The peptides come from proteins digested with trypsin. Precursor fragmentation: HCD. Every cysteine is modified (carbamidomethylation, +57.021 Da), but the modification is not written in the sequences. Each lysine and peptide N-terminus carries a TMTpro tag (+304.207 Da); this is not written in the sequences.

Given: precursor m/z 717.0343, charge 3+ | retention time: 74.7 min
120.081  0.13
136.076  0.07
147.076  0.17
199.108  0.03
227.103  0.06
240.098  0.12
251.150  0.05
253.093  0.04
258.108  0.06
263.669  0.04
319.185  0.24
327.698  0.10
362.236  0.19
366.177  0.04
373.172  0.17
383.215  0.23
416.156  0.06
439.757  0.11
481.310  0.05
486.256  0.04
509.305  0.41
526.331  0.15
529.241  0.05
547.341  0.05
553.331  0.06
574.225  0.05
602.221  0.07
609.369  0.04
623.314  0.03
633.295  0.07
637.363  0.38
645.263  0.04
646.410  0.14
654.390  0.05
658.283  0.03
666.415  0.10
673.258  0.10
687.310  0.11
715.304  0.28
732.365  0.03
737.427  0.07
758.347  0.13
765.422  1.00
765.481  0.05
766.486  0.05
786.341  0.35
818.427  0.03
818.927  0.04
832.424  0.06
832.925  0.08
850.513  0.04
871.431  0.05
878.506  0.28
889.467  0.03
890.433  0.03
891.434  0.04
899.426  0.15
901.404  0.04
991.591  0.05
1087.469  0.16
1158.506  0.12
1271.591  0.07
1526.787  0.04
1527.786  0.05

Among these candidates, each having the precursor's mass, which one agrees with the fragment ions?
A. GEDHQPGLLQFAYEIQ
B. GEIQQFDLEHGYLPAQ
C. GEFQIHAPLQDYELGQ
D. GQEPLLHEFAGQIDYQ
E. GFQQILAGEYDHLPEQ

GFQQILAGEYDHLPEQ, choice E. Tally of matched b and y ions: 5 for A, 2 for B, 2 for C, 2 for D and 16 for E.

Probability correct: 99%
What each peak is:
120.081,immonium F
136.076,immonium Y
147.076,y1
199.108,int. PE-CO
227.103,int. PE
251.150,int. HL
253.093,int. DH
258.108,y2-H2O
362.236,b1
366.177,int. DHL
373.172,y3
416.156,int. YDH
481.310,a2
486.256,y4
509.305,b2
529.241,int. YDHL
609.369,a3
623.314,y5
637.363,b3
737.427,a4
765.422,b4
832.424,b12(2+)
832.925,b12(2+) isotope
850.513,a5
878.506,b5
901.404,y7
991.591,b6
1087.469,y9
1158.506,y10
1271.591,y11
1526.787,b11
1527.786,b11 isotope